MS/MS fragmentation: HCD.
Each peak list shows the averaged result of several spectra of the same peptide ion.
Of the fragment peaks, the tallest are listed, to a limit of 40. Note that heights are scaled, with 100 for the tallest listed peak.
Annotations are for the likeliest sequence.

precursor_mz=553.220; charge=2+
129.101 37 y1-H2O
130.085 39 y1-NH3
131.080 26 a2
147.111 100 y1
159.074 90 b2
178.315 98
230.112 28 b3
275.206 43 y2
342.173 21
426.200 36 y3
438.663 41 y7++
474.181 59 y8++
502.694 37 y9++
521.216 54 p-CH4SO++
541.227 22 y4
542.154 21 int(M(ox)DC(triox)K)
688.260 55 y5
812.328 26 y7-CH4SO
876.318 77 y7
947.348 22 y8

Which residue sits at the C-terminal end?
Lysine, K.

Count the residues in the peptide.
It contains 10 residues.

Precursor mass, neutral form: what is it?
First m/z − 1.00728, then × 2: 1104.425 Da.

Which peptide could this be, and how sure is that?
TGAGMM(ox)DC(triox)KK
Conf.: highly likely, 90%
Competing matches: TGAGM(ox)MDC(triox)KK [less likely, 10%]
Same sequence; the site is what is uncertain.